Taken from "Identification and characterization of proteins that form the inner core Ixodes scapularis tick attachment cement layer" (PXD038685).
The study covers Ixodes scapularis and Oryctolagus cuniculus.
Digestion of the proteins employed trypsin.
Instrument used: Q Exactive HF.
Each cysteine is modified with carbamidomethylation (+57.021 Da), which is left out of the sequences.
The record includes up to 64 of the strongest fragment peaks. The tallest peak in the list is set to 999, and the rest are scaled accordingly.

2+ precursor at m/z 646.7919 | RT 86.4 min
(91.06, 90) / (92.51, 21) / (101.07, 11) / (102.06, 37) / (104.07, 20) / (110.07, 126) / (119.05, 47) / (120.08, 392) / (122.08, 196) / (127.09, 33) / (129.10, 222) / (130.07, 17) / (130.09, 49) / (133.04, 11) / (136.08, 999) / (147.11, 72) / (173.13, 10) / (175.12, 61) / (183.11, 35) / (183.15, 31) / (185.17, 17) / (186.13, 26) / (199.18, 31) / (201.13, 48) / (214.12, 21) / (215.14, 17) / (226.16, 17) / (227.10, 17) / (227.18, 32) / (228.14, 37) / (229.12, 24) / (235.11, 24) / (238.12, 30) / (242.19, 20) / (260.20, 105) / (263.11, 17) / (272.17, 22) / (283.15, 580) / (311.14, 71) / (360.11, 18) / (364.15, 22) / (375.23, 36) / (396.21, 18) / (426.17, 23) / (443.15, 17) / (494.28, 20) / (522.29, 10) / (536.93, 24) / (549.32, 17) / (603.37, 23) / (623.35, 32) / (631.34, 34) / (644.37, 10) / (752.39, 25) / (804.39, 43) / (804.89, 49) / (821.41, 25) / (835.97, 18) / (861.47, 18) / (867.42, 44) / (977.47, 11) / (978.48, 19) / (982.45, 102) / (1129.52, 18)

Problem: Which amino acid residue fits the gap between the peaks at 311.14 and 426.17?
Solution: Between the peaks lies a gap of 115.03, matching aspartate (D), for which the residue mass is 115.03.

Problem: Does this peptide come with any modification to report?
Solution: No reportable modification.

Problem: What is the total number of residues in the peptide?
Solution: The peptide is 10 residues long.

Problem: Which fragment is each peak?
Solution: 147.11: y1+ +K, 260.20: y2+ +L, 375.23: y3+ +D, 522.29: y4+ +F, 623.35: y5+ +T, 752.39: y6+ +E, 867.42: y7+ +D, 982.45: y8+ +D, 1129.52: y9+ +F, 311.14: b2+ +YF, 426.17: b3+ +D, 129.10: y1-H2O+, 130.09: y1-NH3+, 242.19: y2-H2O+, 283.15: a2+, 201.13: int(DL-CO), 229.12: int(DL), 235.11: int(FD-CO), 263.11: int(FD), 360.11: int(DDE), 364.15: int(TFD), 102.06: imm E, 120.08: imm F, 136.08: imm Y

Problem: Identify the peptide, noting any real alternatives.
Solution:
1) YFDDETFDLK [almost certain, 99%]

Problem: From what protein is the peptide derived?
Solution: Peptidyl-prolyl cis-trans isomerase (8028154, B7PD56, Ixodes scapularis), residues 110 to 119.

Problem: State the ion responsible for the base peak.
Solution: The signal at m/z 136.08 is annotated imm Y: the immonium ion of tyrosine.